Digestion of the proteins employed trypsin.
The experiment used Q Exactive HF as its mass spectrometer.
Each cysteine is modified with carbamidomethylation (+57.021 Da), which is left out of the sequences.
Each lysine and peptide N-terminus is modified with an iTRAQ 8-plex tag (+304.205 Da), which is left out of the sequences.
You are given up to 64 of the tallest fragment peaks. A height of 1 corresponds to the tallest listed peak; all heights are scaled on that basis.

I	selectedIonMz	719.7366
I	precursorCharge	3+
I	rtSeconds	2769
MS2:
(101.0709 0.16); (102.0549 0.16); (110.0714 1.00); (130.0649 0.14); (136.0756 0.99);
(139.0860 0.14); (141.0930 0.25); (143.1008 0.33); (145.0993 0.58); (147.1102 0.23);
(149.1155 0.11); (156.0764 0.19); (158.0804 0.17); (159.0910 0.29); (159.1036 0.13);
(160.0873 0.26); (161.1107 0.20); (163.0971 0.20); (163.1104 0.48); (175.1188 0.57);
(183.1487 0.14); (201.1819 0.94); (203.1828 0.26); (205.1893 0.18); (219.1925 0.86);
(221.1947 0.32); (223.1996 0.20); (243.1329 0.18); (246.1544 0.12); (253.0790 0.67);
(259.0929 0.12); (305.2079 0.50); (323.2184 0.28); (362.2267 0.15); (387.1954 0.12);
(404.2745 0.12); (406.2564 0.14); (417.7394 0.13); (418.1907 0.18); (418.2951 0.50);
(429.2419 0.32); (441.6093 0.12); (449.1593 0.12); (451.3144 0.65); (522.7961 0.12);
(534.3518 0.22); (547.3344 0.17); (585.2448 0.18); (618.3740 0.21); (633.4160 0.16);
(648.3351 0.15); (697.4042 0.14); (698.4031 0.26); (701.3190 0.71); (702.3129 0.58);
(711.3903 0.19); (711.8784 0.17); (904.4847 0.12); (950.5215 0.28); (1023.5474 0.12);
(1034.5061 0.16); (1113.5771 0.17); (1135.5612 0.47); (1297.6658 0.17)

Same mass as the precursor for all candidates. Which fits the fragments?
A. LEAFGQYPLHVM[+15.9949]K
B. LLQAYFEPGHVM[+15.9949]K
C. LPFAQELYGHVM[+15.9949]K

A.

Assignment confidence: 0.99
Peak annotations: 101.0709 (Q immonium); 102.0549 (E immonium); 110.0714 (H immonium); 136.0756 (Y immonium); 305.2079 (cleaved tag); 417.7394 (y4++); 418.2951 (b1); 451.3144 (y1); 534.3518 (y2-CH4SO); 547.3344 (b2); 618.3740 (b3); 633.4160 (y3-CH4SO); 697.4042 (y3); 698.4031 (parent-CH4SO+++); 950.5215 (b6); 1113.5771 (b7)